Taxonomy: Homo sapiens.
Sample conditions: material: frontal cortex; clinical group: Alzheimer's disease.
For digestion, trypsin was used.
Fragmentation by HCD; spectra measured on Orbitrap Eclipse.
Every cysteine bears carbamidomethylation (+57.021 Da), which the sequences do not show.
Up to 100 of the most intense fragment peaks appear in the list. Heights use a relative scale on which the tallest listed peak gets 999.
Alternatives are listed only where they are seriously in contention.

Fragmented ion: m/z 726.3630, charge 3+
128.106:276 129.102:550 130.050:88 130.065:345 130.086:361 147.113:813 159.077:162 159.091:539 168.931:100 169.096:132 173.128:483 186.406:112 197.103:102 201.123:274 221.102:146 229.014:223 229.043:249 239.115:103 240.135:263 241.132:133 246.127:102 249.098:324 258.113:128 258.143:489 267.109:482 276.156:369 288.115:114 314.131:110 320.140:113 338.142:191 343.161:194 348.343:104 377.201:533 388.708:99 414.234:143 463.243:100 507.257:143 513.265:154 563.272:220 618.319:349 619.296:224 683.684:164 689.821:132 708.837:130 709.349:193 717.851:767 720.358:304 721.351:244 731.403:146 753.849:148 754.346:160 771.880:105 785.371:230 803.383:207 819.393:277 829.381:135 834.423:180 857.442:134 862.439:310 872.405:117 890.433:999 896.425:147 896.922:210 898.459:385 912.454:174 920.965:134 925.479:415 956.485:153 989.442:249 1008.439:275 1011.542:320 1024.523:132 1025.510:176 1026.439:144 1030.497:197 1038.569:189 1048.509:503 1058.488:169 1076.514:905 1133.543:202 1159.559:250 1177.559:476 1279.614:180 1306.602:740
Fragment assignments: 147.113 = y1; 618.319 = y5; 731.403 = y6; 925.479 = y8; 463.243 = y8²⁺; 1038.569 = y9; 1024.523 = y18²⁺; 267.109 = b2; 338.142 = b3; 1026.439 = b9; 129.102 = y1-H2O; 130.086 = y1-NH3; 258.143 = y2-NH3; 249.098 = b2-H2O; 320.140 = b3-H2O; 771.880 = b14-NH3²⁺; 239.115 = a2; 720.358 = parent-H2O³⁺
Ranked matches:
- EHAQCLEGTILGHLSQQQK, 0.99
Formula: C91H149N29O31S
Mass error: -1.1 ppm
Protein match: Nesprin-1 (SYNE1, Q8NF91)
Species: Homo sapiens
Precursor neutral mass: 2176.067 Da
Order not fixed by the main ion series: Q4-T9, G12-H13, S15-Q18
Likely also present: GRFEELSAWTEK (2+, m/z 726.86): 276.156 = y2; 377.201 = y3; 721.351 = y6; 819.393 = b7; 890.433 = b8; 1076.514 = b9; 1177.559 = b10; 1306.602 = b11